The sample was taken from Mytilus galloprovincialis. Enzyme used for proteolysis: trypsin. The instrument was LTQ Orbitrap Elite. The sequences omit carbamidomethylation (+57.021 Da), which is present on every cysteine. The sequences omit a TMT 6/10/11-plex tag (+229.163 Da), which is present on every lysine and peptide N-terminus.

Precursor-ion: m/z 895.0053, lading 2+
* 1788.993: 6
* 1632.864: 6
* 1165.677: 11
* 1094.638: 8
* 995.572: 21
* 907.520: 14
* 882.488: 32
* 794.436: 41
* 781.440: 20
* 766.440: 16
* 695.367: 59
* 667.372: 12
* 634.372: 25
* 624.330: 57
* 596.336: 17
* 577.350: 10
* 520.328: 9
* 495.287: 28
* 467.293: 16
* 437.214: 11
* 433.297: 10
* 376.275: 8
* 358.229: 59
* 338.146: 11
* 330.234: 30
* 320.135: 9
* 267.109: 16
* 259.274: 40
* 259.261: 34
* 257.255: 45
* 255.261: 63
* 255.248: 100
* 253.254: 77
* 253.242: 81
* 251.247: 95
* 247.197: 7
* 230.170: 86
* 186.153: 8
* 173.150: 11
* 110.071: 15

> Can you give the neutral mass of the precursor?
(m/z − 1.00728) × 2 = 1787.996 Da.

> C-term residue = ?
The residue is lysine (K).

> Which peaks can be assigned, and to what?
376.275 is y1; 433.297 is y2; 520.328 is y3; 577.350 is y4; 634.372 is y5; 781.440 is y6; 882.488 is y7; 995.572 is y8; 1094.638 is y9; 1165.677 is y10; 358.229 is b1; 495.287 is b2; 624.330 is b3; 695.367 is b4; 794.436 is b5; 907.520 is b6; 330.234 is a1; 467.293 is a2; 596.336 is a3; 667.372 is a4; 766.440 is a5; 1788.993 is precursor; 267.109 is int. HE; 320.135 is int. HEA-H2O; 338.146 is int. HEA; 437.214 is int. HEAV; 110.071 is imm(H); 230.170 is whole tag

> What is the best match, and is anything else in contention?
QHEAVITFGGSGK
P(correct): 99%